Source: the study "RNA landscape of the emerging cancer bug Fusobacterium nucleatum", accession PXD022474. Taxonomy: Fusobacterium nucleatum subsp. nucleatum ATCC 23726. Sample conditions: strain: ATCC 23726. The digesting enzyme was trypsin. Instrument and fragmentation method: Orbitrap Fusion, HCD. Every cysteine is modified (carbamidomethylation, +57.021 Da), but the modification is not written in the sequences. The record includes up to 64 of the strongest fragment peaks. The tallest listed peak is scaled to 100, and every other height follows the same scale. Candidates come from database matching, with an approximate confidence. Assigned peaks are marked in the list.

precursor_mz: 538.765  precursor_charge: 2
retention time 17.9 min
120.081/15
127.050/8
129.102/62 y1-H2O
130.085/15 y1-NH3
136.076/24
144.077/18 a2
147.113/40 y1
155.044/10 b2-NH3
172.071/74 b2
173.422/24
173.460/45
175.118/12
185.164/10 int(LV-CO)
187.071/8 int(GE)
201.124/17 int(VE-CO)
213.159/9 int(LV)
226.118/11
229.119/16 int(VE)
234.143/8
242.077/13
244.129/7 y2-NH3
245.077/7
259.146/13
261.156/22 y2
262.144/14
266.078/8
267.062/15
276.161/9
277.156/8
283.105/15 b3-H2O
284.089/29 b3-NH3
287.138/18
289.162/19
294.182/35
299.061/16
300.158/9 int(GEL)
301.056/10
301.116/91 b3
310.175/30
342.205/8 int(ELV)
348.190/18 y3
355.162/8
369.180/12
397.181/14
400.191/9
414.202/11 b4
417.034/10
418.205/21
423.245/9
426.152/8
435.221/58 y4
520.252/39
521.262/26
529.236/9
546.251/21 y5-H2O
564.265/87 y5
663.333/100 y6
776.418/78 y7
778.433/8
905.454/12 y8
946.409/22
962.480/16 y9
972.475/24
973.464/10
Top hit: NGELVESSNK
Match probability: 99%
Modifications: none; Bond coverage: 9 of 9; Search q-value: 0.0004; Protein match: MORN repeat protein (HMPREF0397_0588, D5RBK3); Taxon: Fusobacterium nucleatum; Precursor neutral mass: 1075.515 Da; Residues whose order the peaks leave open: none